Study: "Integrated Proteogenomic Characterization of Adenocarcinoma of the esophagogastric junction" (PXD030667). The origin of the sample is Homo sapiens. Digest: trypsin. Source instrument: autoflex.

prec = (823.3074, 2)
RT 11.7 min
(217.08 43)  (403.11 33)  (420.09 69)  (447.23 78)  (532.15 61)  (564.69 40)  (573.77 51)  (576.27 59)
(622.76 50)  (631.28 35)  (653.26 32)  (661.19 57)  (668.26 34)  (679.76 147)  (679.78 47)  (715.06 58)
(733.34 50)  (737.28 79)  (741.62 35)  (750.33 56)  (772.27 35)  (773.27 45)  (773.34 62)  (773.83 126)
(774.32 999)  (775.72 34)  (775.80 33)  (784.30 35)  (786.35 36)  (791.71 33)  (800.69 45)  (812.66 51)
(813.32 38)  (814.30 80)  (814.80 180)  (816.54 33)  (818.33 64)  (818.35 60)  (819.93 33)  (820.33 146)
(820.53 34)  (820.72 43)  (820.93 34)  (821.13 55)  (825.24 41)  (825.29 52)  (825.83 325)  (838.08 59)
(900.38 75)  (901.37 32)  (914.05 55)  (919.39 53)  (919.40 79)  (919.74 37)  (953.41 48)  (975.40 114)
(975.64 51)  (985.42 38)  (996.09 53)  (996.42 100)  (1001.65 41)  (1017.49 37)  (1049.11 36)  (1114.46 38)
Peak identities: 985.42 is y8, 1114.46 is y9, 679.76 is y11^2+, 737.28 is y12^2+, 403.11 is b4, 532.15 is b5, 661.19 is b6, 774.32 is p-H3PO4^2+, 814.30 is p-H2O^2+, 814.80 is p-NH3^2+
Call: GDDDEES[Phospho]DEEAVKK
How sure: 90%
Alternative assignments: none close
Modifications: phosphorylation on S7 | Molecular formula: C61H97N16O35P | Monoisotopic mass: 1644.6040 Da | Precursor mass error: -2.3 ppm | Cleavages seen: 5 of 13 | Protein: U4/U6 small nuclear ribonucleoprotein Prp3 (PRPF3, O43395) | Position in protein: 613-626 | Order not fixed by the main ion series: G1-D2, S7-K14